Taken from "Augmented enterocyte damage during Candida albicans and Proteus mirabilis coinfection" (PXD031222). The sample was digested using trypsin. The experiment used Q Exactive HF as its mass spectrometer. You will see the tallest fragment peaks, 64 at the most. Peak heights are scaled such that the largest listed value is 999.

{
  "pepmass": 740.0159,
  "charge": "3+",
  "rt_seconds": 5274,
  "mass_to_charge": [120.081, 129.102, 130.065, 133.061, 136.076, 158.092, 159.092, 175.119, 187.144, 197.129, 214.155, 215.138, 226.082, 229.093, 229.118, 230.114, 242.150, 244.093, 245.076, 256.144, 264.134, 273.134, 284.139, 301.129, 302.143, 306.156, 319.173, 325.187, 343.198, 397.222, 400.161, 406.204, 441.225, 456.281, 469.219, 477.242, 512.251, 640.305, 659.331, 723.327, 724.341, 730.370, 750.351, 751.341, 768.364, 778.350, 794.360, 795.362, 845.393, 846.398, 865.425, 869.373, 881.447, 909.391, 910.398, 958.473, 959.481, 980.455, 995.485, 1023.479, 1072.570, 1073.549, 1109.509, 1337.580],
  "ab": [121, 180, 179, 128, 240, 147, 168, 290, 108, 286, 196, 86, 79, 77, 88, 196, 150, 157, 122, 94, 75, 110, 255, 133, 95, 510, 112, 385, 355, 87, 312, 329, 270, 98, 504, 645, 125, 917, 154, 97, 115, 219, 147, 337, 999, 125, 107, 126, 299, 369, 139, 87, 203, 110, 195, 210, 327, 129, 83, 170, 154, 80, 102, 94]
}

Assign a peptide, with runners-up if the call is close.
{"PAHYPWLDENNIQYASSGR": 0.99}

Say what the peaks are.
136.076: imm Y, 158.092: y1-NH3, 159.092: imm W, 175.119: y1, 214.155: internal IQ-CO, 226.082: internal EN-H2O, 229.093: internal NN, 229.118: internal LD, 242.150: internal IQ, 244.093: internal EN, 245.076: internal DE, 256.144: internal PW-CO, 273.134: internal HY-CO, 284.139: internal PW, 301.129: internal HY, 302.143: y3-NH3, 306.156: b3, 319.173: y3, 397.222: internal PWL, 406.204: y4, 441.225: y8 2+, 469.219: b4, 477.242: y5, 512.251: internal PWLD, 640.305: y6, 750.351: y7-H2O, 751.341: y7-NH3, 768.364: y7, 881.447: y8, 980.455: b8, 995.485: y9, 1109.509: b9, 1337.580: b11